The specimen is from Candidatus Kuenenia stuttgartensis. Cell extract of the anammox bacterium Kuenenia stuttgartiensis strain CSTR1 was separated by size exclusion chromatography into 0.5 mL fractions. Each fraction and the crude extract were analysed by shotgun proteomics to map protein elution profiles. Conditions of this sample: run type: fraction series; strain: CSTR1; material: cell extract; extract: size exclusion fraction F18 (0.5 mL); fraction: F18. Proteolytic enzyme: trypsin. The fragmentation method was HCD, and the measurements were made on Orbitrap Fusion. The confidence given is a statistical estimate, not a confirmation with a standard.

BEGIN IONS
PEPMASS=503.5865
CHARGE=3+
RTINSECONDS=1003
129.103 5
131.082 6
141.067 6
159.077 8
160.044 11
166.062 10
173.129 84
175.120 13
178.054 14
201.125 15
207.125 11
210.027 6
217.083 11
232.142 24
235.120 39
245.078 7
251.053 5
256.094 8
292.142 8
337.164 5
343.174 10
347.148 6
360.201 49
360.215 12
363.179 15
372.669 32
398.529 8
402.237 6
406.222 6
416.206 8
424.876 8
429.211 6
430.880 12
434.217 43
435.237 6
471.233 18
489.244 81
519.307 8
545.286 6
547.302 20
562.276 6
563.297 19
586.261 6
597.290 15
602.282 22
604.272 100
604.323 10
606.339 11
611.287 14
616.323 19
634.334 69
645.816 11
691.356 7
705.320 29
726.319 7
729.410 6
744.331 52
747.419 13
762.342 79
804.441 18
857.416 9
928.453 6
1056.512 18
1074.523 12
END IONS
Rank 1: SLPHGAALGTDEQGR (0.99)
Elemental formula: C62H101N21O23; Calculated monoisotopic mass: 1507.7379 Da; Error: -0.2 ppm; From protein: Peptide chain release factor 3 (pfrC, Q1Q7N1)
Identified fragments:
131.082 → internal-GT-CO
141.067 → internal-GT-H2O
159.077 → internal-GT
173.129 → a2+
175.120 → y1+
201.125 → b2+
207.125 → internal-PH-CO
217.083 → internal-TD
232.142 → y2+
235.120 → internal-PH
245.078 → internal-DE
292.142 → internal-PHG
337.164 → internal-HGAA
343.174 → y3-NH3+
360.201 → y3+
363.179 → internal-PHGA
372.669 → y7-H2O++
429.211 → y8-H2O++
434.217 → internal-PHGAA
435.237 → b4+
471.233 → y4-H2O+
489.244 → y4+
545.286 → b6-H2O+
547.302 → internal-PHGAAL
563.297 → b6+
586.261 → y5-H2O+
597.290 → y12-H2O++
604.272 → y5+
606.339 → a7+
616.323 → b7-H2O+
634.334 → b7+
645.816 → y13-H2O++
705.320 → y6+
729.410 → b8-H2O+
744.331 → y7-H2O+
747.419 → b8+
762.342 → y7+
804.441 → b9+
857.416 → y8-H2O+
928.453 → y9-H2O+
1056.512 → y11-H2O+
1074.523 → y11+